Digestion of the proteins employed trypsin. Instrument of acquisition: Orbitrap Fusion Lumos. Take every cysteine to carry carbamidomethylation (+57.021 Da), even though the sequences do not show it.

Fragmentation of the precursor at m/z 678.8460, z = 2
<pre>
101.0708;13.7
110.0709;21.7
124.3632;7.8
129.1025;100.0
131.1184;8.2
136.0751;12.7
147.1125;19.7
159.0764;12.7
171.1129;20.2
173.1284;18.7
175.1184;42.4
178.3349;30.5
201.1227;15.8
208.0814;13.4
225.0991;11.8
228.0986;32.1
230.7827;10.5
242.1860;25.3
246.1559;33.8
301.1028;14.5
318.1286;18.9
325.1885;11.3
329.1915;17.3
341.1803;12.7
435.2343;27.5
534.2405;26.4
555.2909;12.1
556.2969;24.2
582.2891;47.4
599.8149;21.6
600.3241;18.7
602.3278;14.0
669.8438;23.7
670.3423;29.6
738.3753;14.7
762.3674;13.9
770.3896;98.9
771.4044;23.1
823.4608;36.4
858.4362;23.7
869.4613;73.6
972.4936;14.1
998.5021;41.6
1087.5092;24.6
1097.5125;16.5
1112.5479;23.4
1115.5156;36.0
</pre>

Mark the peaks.
y_1 175.1184
y_5 602.3278
y_7 858.4362
y_8 972.4936
y_9 1087.5092
b_2 171.1129
a_3 242.1860
prec-H2O++ 669.8438
prec-NH3++ 670.3423
immonium Q 101.0708

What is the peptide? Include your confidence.
VAVDNQQAELNR (confidence 99%)

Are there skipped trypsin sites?
None were missed.

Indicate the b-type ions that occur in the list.
b2.

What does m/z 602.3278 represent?
That's y_5 at m/z 602.3278, in other words the last 5 residues (AELNR), charge 1+.